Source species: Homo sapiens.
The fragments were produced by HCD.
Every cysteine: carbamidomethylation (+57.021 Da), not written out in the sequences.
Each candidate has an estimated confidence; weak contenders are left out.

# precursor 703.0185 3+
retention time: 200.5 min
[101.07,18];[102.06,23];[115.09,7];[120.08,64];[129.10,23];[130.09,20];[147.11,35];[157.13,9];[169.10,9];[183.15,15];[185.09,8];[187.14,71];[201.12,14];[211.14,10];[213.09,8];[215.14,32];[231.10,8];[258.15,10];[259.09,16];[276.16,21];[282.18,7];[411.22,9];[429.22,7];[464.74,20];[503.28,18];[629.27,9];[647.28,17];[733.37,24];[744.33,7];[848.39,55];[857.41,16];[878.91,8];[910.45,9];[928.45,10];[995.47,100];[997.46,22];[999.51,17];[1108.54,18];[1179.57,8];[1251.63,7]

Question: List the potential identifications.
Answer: TLEESSPIAAIFDTENLEK
Match probability: 0.99

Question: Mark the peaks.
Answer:
m/z 147.11: y_1
m/z 276.16: y_2
m/z 503.28: y_4
m/z 733.37: y_6
m/z 848.39: y_7
m/z 995.47: y_8
m/z 1108.54: y_9
m/z 1179.57: y_10
m/z 215.14: b_2
m/z 647.28: b_6
m/z 744.33: b_7
m/z 857.41: b_8
m/z 928.45: b_9
m/z 999.51: b_10
m/z 129.10: y_1-H2O
m/z 130.09: y_1-NH3
m/z 258.15: y_2-H2O
m/z 629.27: b_6-H2O
m/z 910.45: b_9-H2O
m/z 187.14: a_2
m/z 183.15: int. PI-CO
m/z 185.09: int. SP
m/z 211.14: int. PI
m/z 213.09: int. TE-H2O
m/z 231.10: int. TE
m/z 259.09: int. EE
m/z 282.18: int. PIA
m/z 102.06: E immonium
m/z 120.08: F immonium

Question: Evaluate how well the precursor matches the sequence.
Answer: Taking 703.0196 as the calculated m/z, the error equals -1.5 ppm.

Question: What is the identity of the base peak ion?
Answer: m/z 995.47, ion y_8, the last 8 residues (FDTENLEK), charge 1+.

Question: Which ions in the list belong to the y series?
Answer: y1, y2, y4, y6, y7, y8, y9 and y10.

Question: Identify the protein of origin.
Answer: Desmoplakin (DSP, P15924), residues 2612 to 2630.